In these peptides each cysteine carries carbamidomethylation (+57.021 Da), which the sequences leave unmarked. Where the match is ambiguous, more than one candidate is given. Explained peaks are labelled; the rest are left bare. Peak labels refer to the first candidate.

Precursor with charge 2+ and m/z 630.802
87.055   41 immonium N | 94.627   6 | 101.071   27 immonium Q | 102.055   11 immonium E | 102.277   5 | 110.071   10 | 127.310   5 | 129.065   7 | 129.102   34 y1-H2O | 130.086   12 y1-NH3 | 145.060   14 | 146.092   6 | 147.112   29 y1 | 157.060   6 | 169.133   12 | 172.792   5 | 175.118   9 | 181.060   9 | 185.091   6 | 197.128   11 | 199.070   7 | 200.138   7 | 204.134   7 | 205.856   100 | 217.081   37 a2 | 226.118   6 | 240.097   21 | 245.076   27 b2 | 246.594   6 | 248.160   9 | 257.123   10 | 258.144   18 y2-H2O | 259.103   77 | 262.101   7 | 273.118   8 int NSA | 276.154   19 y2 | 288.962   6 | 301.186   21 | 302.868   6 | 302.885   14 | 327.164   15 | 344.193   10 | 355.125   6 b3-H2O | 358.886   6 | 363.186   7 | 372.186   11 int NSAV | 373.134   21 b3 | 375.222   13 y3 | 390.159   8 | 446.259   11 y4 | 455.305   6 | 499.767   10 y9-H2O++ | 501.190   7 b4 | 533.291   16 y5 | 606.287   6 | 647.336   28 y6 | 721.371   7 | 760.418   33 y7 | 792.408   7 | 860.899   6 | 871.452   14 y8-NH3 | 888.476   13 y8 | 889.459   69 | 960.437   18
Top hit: DEQQINSAVEK
Conf.: probable, 90%
Runners-up: none found
Elemental formula: C51H85N15O22; Bonds covered: 9 of 10

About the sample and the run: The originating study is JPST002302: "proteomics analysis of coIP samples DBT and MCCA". This one is from Mus musculus. Digestion: trypsin. Acquisition details: instrument Q Exactive, fragmentation HCD.